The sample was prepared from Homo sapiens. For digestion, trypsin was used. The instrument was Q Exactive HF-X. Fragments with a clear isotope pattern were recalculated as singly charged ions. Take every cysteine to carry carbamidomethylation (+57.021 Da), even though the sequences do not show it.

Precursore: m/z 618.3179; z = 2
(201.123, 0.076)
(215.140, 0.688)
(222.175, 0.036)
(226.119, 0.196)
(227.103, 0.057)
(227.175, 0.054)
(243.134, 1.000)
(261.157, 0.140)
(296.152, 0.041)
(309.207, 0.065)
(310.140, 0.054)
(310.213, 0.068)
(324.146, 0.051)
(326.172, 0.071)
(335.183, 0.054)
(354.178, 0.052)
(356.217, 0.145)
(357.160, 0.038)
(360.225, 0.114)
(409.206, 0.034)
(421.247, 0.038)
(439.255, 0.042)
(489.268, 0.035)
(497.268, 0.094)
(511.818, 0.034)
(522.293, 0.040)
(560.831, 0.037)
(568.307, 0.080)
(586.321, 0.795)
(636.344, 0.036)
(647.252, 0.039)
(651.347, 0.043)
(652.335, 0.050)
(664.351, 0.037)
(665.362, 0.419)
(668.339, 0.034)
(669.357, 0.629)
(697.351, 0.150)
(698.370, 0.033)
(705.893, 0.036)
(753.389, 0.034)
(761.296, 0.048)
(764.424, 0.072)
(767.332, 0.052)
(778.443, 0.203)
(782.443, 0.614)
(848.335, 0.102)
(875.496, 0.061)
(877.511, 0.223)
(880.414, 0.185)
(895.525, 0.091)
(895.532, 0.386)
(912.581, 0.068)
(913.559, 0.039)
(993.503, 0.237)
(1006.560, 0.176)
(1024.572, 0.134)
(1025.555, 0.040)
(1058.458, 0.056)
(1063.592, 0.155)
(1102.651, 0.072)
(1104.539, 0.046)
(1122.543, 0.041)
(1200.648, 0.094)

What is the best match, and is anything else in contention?
* IEILT(ph)PEVNK: secure

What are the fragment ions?
y2 (261.157), y3 (360.225), y4 (489.268), y5 (586.321), y6 (767.332), y7 (880.414), y8 (993.503), y9 (1122.543), b2 (243.134), b3 (356.217), y5-H2O (568.307), y6-H3PO4 (669.357), y6-H3PO4++ (335.183), y7-H3PO4 (782.443), y8-H3PO4 (895.525), y9-H3PO4 (1024.572), y9-H2O (1104.539), b7-H3PO4 (778.443), b8-H3PO4 (877.511), a2 (215.140), internal PE (227.103), internal IL (227.175), internal PEV (326.172)

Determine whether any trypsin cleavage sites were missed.
No site was missed.

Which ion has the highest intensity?
m/z 243.134 represents b2, namely the first 2 residues (IE), charge 1+.